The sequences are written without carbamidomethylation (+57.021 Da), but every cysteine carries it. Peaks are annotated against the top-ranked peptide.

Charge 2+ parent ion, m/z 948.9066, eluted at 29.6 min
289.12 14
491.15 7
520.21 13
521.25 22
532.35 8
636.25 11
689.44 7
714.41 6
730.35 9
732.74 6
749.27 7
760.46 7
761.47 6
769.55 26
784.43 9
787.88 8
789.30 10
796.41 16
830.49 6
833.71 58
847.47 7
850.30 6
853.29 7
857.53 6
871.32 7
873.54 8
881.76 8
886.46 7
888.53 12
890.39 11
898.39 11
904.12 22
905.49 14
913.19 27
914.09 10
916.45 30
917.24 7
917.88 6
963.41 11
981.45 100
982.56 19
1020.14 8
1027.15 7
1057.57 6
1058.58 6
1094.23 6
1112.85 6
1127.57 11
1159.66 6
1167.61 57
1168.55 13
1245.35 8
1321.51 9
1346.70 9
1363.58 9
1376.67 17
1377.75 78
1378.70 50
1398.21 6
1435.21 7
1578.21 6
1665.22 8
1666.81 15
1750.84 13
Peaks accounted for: y_5 at 521.25 | y_6 +D at 636.25 | y_7 +C at 796.41 | y_9 +GK at 981.45 | y_9^2+ at 491.15 | y_10 +W at 1167.61 | y_12 +PL at 1377.75 | y_12^2+ at 689.44 | y_13^2+ +C at 769.55 | y_15^2+ +GA at 833.71 | b_3 +ACG at 289.12 | b_5 +AC at 520.21 | b_7 +PL at 730.35 | b_8 +W at 916.45 | b_12 at 1376.67 | b_16 at 1750.84 | y_9-H2O at 963.41 | y_13-H2O^2+ at 760.46 | b_8-H2O at 898.39 | y_9 isotope at 982.56 | y_10 isotope at 1168.55 | y_12 isotope at 1378.70
Possible peptides:
1) ACGACPLWGKCDAESSK, probability 0.99
Mass error: +1.2 ppm; Matched intensity: 62%; Cleavages seen: 10 of 16; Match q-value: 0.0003; Protein: Complement component C7 (C7, P10643); Residues: 772-788; Observed mass: 1895.799 Da; Residues whose order the peaks leave open: A1-C2, P6-L7, G9-K10, A13-S16

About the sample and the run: Source organism: Homo sapiens. Sample details: material: blood plasma, immunodepleted of 14 abundant proteins. The digesting enzyme was trypsin. The spectra come from LTQ Orbitrap Elite, and fragmentation was by CID. MS2 resolution: low (0.5 m/z tolerance).